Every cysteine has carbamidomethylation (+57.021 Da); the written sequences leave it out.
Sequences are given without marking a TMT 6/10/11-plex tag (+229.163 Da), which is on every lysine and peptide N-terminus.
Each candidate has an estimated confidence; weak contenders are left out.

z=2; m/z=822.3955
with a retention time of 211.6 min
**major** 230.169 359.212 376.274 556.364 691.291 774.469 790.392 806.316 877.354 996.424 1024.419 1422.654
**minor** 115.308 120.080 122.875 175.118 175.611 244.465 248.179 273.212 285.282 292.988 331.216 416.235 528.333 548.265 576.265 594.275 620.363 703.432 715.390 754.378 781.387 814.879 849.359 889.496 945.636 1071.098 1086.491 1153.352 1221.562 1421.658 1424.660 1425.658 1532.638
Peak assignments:
ion	m/z
y1 +K	376.274
y3 +PM(ox)	620.363
b1 +E	359.212
b2 +G	416.235
b3 +C	576.265
b4 +D	691.291
b5 +D	806.316
b6 +A	877.354
b7 +F	1024.419
y3-CH4SO	556.364
y4-CH4SO	703.432
y5-CH4SO	774.469
y6-CH4SO	889.496
a1	331.216
a3	548.265
a6	849.359
a7	996.424
precursor-CH4SO(2+)	790.392
imm. F	120.080
tag ion	230.169
First choice: EGCDDAFPM(ox)K, 0.99
PTMs: oxidation on M9; Chemical formula: C64[13C]8H112N14[15N]2O23S2; Theoretical neutral mass: 1642.7737 Da; Matched intensity: 82%; Cleavages seen: 8 of 9; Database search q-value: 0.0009; Protein match: Elongation factor Tu, chloroplastic (CHLRE_12g516200v5, A8JHX9); Position in protein: 472-481; Organism: Chlamydomonas reinhardtii; Measured neutral mass: 1642.776 Da

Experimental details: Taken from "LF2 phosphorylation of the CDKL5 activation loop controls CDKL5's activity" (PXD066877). Organism: Chlamydomonas reinhardtii. Recorded for this sample: method: TMT 6-plex, Q Exactive Plus. Cleaved with trypsin. Ions fragmented via HCD.